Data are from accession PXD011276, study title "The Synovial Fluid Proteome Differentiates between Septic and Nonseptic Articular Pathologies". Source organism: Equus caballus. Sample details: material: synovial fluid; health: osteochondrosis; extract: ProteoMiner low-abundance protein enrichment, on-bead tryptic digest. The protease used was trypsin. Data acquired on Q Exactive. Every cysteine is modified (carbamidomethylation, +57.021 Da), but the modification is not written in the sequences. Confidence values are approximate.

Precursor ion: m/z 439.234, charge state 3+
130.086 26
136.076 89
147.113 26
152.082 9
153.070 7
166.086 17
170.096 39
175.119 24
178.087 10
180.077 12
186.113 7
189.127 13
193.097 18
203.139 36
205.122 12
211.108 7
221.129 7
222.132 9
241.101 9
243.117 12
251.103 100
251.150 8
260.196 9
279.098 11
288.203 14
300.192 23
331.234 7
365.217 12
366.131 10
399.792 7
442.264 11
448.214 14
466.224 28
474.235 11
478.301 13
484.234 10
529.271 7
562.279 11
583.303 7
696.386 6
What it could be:
  GATYNIIVEALK with an aluminium ion in place of three protons (+23.958 Da) (unlocalised)	0.90
Measured neutral mass: 1314.680 Da
Matched peaks: 130.086 (y1-17), 136.076 (immonium Y), 147.113 (y1), 260.196 (y2), 331.234 (y3), 466.224 (y4-18), 484.234 (y4), 583.303 (y5), 696.386 (y6)